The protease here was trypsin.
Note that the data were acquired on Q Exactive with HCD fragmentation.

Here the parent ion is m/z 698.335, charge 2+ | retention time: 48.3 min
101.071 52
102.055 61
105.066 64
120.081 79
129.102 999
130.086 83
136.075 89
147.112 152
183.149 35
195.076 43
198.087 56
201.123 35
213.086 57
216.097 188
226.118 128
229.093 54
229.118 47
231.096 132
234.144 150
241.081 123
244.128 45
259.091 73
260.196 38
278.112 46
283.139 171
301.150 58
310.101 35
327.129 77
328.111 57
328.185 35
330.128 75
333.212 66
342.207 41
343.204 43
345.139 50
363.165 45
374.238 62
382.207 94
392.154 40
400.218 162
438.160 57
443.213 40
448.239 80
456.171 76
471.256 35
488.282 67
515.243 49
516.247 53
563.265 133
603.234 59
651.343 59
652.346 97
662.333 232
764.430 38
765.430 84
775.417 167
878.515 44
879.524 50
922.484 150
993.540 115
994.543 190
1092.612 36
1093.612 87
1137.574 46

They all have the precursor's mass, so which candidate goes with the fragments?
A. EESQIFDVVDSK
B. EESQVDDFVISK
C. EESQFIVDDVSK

Best fit: C

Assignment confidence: near certain
Interpreted peaks:
ion	m/z
immonium Q	101.071
a1	102.055
immonium F	120.081
y1-18	129.102
y1-17	130.086
y1	147.112
a2	231.096
y2	234.144
b2-18	241.081
b2	259.091
internal ESQ-18	327.129
b3-18	328.111
internal IVD	328.185
internal VDD	330.128
y3	333.212
internal ESQ	345.139
internal SQF	363.165
internal IVDD	443.213
y4	448.239
b4-18	456.171
internal QFIV	488.282
y5	563.265
b5-18	603.234
y6	662.333
y7	775.417
y8	922.484
y10	1137.574